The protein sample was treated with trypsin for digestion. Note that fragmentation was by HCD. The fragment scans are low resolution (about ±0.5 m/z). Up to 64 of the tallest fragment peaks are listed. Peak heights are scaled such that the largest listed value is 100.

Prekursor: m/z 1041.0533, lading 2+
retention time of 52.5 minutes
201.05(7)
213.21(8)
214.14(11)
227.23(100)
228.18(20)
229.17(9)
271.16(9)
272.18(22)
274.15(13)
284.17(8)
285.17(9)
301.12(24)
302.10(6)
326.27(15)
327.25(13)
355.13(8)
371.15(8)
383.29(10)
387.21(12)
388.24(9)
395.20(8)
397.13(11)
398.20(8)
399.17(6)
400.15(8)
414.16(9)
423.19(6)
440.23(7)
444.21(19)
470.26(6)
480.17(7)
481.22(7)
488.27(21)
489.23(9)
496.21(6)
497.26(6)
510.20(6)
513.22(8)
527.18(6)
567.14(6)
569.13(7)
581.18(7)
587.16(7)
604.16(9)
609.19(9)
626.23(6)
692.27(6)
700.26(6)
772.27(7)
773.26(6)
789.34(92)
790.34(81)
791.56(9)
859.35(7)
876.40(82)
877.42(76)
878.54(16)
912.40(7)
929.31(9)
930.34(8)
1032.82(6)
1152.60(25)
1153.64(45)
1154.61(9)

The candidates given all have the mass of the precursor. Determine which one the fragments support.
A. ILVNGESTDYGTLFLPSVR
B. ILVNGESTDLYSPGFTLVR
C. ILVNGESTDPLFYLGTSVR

It's B: ILVNGESTDLYSPGFTLVR. Matched b and y ions stand at 9 for A, 14 for B and 9 for C.

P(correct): 99%
What each peak is: y2 274.15 | y3 387.21 | y4 488.27 | y6 692.27 | y7 789.34 | y8 876.40 | y10 1152.60 | b2 227.23 | b3 326.27 | b4 440.23 | b5 497.26 | b6 626.23 | b9 929.31 | y4-18 470.26 | y8-17 859.35 | b4-17 423.19 | b5-17 480.17 | b6-17 609.19 | b9-17 912.40 | y4 13C 489.23